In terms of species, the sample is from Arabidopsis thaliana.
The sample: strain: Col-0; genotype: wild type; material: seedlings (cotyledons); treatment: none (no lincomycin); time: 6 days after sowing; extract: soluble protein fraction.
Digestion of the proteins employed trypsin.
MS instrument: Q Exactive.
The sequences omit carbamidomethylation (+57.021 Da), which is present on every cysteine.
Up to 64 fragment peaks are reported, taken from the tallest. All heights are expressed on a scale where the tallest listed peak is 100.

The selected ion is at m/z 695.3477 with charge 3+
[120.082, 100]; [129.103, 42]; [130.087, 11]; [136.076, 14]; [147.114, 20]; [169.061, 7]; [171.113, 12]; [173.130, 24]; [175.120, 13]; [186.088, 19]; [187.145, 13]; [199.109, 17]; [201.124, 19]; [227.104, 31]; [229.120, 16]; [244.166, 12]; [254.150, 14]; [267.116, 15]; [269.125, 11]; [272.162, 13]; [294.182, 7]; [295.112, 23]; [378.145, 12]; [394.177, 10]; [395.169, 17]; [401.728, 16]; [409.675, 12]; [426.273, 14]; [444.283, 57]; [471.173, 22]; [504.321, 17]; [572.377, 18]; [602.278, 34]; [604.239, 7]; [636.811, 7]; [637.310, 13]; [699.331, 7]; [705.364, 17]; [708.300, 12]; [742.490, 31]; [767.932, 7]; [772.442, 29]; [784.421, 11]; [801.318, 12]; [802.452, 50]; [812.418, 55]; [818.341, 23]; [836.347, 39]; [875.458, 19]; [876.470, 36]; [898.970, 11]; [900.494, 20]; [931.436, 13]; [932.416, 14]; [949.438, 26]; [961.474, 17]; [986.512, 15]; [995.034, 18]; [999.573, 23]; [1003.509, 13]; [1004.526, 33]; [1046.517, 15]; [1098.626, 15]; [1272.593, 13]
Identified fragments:
120.082 F immonium
129.103 y1-H2O
130.087 y1-NH3
147.114 y1
199.109 b2-NH3
294.182 y2
401.728 y7 2+
471.173 int PEED
504.321 y4
602.278 b6
636.811 y11 2+
699.331 b7
784.421 a8
802.452 y7
812.418 b8
1046.517 y9
1272.593 y11
Best match: KSAGEEPLPEEDPSNPIFK
How sure: 0.90
Close rivals: none
Chemical formula: C92H142N22O33 | Precursor mass error: +4.9 ppm | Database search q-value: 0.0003 | Observed mass: 2083.021 Da